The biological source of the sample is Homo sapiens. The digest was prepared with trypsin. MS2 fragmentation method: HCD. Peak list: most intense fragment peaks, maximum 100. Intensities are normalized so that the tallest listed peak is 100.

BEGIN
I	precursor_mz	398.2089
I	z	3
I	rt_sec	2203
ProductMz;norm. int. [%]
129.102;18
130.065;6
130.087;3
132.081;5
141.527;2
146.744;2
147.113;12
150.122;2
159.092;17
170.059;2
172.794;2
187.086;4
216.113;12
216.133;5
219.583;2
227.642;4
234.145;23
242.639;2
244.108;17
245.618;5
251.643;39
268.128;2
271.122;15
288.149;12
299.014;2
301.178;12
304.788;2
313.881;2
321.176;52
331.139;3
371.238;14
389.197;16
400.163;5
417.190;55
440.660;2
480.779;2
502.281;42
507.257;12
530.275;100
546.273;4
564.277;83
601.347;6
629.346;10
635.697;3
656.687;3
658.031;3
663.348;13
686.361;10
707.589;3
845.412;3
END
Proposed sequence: MREIVGWSSK (very strong)
Modified residues: none
Chemical formula: C52H85N15O15S
Calculated monoisotopic mass: 1191.6070 Da
Error: -1.8 ppm
Share of listed intensity explained: 81%
Bond coverage: 8 of 9
From protein: Glutamate decarboxylase 1 (GAD1, Q99259)
Location: 233-242
Species: Homo sapiens
Precursor neutral mass: 1191.605 Da
Peak annotations:
- y(1)-H2O, 129.102
- y(1)-NH3, 130.087
- y(1), 147.113
- imm. W, 159.092
- int. GW-CO, 216.113
- y(2)-H2O, 216.133
- y(2), 234.145
- int. GW, 244.108
- y(4)-NH3^2, 245.618
- b(2)-NH3, 271.122
- b(2), 288.149
- y(3), 321.176
- int. GWS, 331.139
- a(3), 389.197
- b(3)-NH3, 400.163
- b(3), 417.190
- a(4), 502.281
- y(4), 507.257
- b(4), 530.275
- y(5)-H2O, 546.273
- y(5), 564.277
- a(5), 601.347
- b(5), 629.346
- y(6), 663.348
- b(6), 686.361